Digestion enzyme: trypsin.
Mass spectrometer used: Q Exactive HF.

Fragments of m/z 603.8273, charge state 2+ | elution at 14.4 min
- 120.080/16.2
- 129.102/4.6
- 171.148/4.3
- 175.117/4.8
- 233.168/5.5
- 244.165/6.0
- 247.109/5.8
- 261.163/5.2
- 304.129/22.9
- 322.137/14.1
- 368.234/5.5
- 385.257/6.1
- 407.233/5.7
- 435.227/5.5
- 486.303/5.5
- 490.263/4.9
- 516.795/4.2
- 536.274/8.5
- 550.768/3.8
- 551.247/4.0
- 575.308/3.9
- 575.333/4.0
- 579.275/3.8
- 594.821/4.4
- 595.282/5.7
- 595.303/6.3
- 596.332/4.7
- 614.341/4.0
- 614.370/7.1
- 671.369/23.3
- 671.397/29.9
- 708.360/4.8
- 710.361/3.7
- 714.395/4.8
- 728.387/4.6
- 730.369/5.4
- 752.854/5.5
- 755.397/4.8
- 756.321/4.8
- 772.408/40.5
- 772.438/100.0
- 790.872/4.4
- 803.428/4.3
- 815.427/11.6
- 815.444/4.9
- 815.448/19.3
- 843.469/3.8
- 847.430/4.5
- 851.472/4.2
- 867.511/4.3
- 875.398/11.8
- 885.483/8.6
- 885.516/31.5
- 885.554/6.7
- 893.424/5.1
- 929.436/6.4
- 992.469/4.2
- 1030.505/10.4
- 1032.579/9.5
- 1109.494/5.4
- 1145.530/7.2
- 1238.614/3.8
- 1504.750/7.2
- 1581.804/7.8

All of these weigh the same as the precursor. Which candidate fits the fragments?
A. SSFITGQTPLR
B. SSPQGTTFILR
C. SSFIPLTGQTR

Answer: A
Ion matches (b and y): 11 for A, 3 for B and 8 for C.

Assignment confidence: 99%
Ion assignments: F immonium at 120.080 | y1 at 175.117 | b3-H2O at 304.129 | b3 at 322.137 | y3-NH3 at 368.234 | y3 at 385.257 | b4 at 435.227 | y4 at 486.303 | y9^2 at 516.795 | b5 at 536.274 | prec-H2O^2 at 594.821 | prec-NH3^2 at 595.303 | y5 at 614.370 | y7-NH3 at 755.397 | y7 at 772.438 | y8-H2O at 867.511 | y8 at 885.516 | y9 at 1032.579